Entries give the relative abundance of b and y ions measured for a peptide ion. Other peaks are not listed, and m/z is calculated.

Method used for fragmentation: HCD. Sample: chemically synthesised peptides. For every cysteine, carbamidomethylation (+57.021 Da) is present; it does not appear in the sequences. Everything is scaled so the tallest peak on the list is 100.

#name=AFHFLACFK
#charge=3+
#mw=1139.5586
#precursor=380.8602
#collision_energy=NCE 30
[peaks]
147.113,41[y1] 227.610,1[y3^2+] 294.181,89[y2] 356.172,77[b3] 454.212,86[y3] 461.734,77[y7^2+] 503.240,26[b4] 525.249,100[y4] 535.268,13[y8^2+] 616.324,21[b5]
638.333,43[y5] 687.361,2[b6] 785.401,97[y6] 922.460,5[y7]

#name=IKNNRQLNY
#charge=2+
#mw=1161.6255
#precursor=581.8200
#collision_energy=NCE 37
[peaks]
182.081,10[y1] 242.186,8[b2] 296.124,8[y2] 356.229,4[b3] 377.720,9[b6^2+] 409.208,1[y3] 434.262,3[b7^2+] 491.283,6[b8^2+] 525.278,20[y8^2+] 693.368,5[y5]
754.432,16[b6] 807.411,17[y6] 867.516,8[b7] 921.454,100[y7] 981.559,6[b8] 1049.549,15[y8]

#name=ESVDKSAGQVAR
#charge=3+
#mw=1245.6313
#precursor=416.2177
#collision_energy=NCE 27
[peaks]
173.116,6[y3^2+] 175.119,21[y1] 217.082,5[b2] 237.145,3[y4^2+] 246.156,56[y2] 265.656,4[y5^2+] 345.224,100[y3] 408.738,27[y8^2+] 466.251,73[y9^2+] 473.283,28[y4]
515.786,31[y10^2+] 530.305,56[y5] 559.302,24[y11^2+] 601.342,23[y6] 688.374,48[y7] 816.469,3[y8] 931.496,4[y9]

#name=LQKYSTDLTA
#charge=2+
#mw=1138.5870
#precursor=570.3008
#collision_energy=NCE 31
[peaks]
191.103,100[y2] 242.150,39[b2] 304.187,3[y3] 370.245,5[b3] 418.711,25[b7^2+] 419.214,10[y4] 475.253,10[b8^2+] 525.777,15[b9^2+] 533.308,11[b4] 620.340,5[b5]
721.388,5[b6] 770.357,3[y7] 836.415,45[b7] 898.452,27[y8] 949.499,34[b8] 1026.510,4[y9]

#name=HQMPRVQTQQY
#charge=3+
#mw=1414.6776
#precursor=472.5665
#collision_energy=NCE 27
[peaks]
182.081,45[y1] 266.125,16[b2] 310.140,5[y2] 325.663,3[b5^2+] 375.197,4[b6^2+] 397.165,5[b3] 439.227,43[b7^2+] 489.751,40[b8^2+] 539.246,4[y4] 553.780,100[b9^2+]
617.809,63[b10^2+] 749.388,1[b6] 877.446,2[b7] 1106.552,5[b9]

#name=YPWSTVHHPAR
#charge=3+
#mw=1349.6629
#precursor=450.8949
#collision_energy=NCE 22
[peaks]
175.119,2[y1] 240.638,16[y4^2+] 261.123,16[b2] 309.167,7[y5^2+] 343.209,29[y3] 409.225,4[y7^2+] 436.208,7[b7^2+] 447.203,2[b3] 452.741,29[y8^2+] 480.268,11[y4]
504.738,13[b8^2+] 545.781,100[y9^2+] 594.307,71[y10^2+] 617.327,4[y5] 871.410,9[b7] 904.475,2[y8]

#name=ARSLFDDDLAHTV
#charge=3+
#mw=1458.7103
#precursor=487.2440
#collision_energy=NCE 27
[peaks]
110.071,16[imm(H)] 118.086,7[y1] 219.134,4[y2] 228.146,7[b2] 270.661,8[y5^2+] 288.169,3[b5^2+] 315.178,6[b3] 328.174,2[y6^2+] 345.682,8[b6^2+] 356.193,29[y3]
403.196,5[b7^2+] 427.230,72[y4] 428.262,100[b4] 443.201,2[y8^2+] 460.709,5[b8^2+] 540.314,36[y5] 575.330,61[b5] 655.341,32[y6] 671.823,3[b12^2+] 690.357,41[b6]
770.368,20[y7] 805.384,21[b7] 885.395,21[y8] 920.411,55[b8]

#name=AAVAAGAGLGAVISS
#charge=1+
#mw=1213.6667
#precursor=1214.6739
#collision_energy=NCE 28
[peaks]
242.150,10[b3] 313.187,9[b4] 384.224,14[b5] 441.246,36[b6] 512.283,45[b7] 569.304,80[b8] 682.388,67[b9] 703.398,17[y8] 739.410,82[b10] 810.447,100[b11]
831.457,10[y10] 909.515,65[b12] 1022.599,15[b13] 1109.631,7[b14]

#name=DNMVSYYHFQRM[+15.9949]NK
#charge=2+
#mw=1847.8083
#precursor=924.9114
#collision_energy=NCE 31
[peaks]
230.077,100[b2] 261.156,5[y2] 361.118,79[b3] 460.186,23[b4] 488.743,3[y7^2+] 547.218,11[b5] 564.292,10[y4] 651.806,4[y9^2+] 692.351,12[y5] 695.322,21[y10^2+]
710.281,3[b6] 721.320,3[b11^2+] 744.856,20[y11^2+] 810.377,11[y12^2+] 839.419,26[y6] 851.859,10[b13^2+] 867.398,20[y13^2+] 976.478,32[y7] 1010.404,16[b8] 1139.542,21[y8]
1157.472,11[b9] 1285.531,4[b10] 1302.605,11[y9] 1389.637,30[y10] 1488.705,3[y11]

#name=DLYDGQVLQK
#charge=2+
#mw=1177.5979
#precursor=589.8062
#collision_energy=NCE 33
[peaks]
147.113,25[y1] 229.118,30[b2] 275.171,16[y2] 388.255,24[y3] 475.751,10[y8^2+] 487.324,10[y4] 615.382,4[y5] 672.404,22[y6] 787.431,100[y7] 950.494,47[y8]

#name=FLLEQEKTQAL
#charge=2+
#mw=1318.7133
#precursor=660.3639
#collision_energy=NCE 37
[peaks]
132.102,23[y1] 203.139,19[y2] 261.160,100[b2] 331.198,3[y3] 374.244,11[b3] 503.286,6[b4] 560.340,22[y5] 631.345,4[b5] 689.383,12[y6] 817.441,13[y7]
946.484,12[y8] 989.530,6[b8] 1059.568,12[y9]

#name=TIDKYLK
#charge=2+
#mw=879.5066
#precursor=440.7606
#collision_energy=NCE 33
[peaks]
147.113,49[y1] 215.139,15[b2] 260.197,21[y2] 330.166,4[b3] 333.695,2[y5^2+] 390.237,9[y6^2+] 423.260,30[y3] 458.261,3[b4] 551.355,18[y4] 621.324,11[b5]
666.382,100[y5] 734.408,4[b6] 779.466,12[y6]

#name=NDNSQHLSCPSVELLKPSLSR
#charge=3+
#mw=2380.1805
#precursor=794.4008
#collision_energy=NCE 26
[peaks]
559.320,100[y5] 663.393,20[y12^2+] 687.415,60[y6] 734.810,40[b13^2+] 786.924,40[y14^2+] 791.352,20[b14^2+] 800.499,40[y7] 809.354,20[b7] 843.466,40[y15^2+] 911.996,40[y16^2+]
1042.625,20[y9] 1056.416,20[b9]

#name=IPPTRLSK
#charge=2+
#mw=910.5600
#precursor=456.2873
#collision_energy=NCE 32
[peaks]
211.144,9[b2] 351.219,12[y6^2+] 399.745,100[y7^2+] 604.378,3[y5] 701.430,92[y6] 798.483,11[y7]